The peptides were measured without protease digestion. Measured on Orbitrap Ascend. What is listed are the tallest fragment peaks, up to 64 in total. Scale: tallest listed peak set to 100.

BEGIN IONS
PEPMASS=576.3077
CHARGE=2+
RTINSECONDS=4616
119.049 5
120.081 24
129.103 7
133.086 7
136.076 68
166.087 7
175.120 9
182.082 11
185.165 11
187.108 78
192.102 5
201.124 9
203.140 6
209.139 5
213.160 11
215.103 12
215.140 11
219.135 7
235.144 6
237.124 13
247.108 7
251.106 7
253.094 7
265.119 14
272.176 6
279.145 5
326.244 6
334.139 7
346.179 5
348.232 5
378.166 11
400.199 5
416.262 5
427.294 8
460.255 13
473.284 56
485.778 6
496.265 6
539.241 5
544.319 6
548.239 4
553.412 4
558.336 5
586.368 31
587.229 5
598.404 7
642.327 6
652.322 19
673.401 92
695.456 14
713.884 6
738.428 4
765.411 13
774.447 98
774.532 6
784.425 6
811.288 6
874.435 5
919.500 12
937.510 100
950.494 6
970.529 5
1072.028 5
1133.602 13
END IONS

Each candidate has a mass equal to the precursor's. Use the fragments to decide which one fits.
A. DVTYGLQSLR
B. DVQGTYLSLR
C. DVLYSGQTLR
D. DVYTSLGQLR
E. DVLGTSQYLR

(D)
A count of matched b and y ions gives 4 for A, 3 for B, 3 for C, 9 for D and 3 for E.

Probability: 0.99
Assignments: immonium Y (136.076); y1 (175.120); a2 (187.108); internal SL (201.124); b2 (215.103); internal YT-28 (237.124); internal YT-18 (247.108); internal YT (265.119); b3 (378.166); y3 (416.262); y8-18^2+ (460.255); y4 (473.284); b5-18 (548.239); y5 (586.368); y6 (673.401); y7 (774.447); y8-18 (919.500); y8 (937.510)